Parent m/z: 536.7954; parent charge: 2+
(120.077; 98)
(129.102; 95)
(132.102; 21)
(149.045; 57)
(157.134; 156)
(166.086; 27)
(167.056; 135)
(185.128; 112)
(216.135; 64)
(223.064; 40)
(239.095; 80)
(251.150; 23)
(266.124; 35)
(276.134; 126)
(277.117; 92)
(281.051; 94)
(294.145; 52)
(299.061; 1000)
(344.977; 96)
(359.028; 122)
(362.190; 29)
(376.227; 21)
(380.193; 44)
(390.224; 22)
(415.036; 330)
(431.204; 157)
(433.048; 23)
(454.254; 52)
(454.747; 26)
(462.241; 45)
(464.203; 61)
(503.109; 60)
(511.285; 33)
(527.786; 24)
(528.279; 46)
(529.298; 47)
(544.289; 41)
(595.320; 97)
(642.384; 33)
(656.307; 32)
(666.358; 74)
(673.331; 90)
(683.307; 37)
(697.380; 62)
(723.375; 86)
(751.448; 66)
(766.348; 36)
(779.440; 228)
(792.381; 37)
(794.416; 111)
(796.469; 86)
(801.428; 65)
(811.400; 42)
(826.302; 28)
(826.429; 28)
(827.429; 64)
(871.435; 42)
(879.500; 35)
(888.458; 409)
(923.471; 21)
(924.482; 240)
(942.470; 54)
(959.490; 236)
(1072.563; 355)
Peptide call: LASKEIHQF
Match probability: 0.99
Could also be: none
Elemental formula: C49H77N13O14
Matched intensity: 36%
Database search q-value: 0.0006
Protein match: Spectrin beta chain, non-erythrocytic 1 (SPTBN1, Q01082)
Taxon: Homo sapiens
Measured neutral mass: 1071.576 Da
Labelled peaks: 888.458 y7 | 959.490 y8 | 779.440 b7 | 431.204 y3 | 157.134 a2 | 276.134 y2-18 | 185.128 b2 | 277.117 y2-17 | 673.331 y5 | 751.448 a7 | 801.428 y6 | 942.470 y8-17 | 454.254 b8^2 | 294.145 y2 | 529.298 b5 | 528.279 parent-17^2 | 380.193 internal EIH | 871.435 y7-17 | 544.289 y4 | 642.384 b6 | 511.285 b5-18 | 656.307 y5-17 | 166.086 y1 | 527.786 parent-18^2 | 390.224 b7^2

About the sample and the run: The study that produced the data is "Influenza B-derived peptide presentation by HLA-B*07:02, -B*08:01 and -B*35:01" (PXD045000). The sample material stems from Homo sapiens. Cryomilled cell lysis, HLA-I immunoaffinity purification with W6/32, acid elution, RP-HPLC fractionation pooled into 9 pools, iRT peptides spiked; DDA LC-MS/MS on Q Exactive Plus. Experimental condition: strain: C1R.B*35:01; material: B-lymphoblastoid cells; genotype: transfected with HLA-B*35:01; treatment: uninfected; extract: HLA class I peptides immunopurified with W6/32 antibody; fraction: pool 3. These peptides were analyzed without prior protease digestion.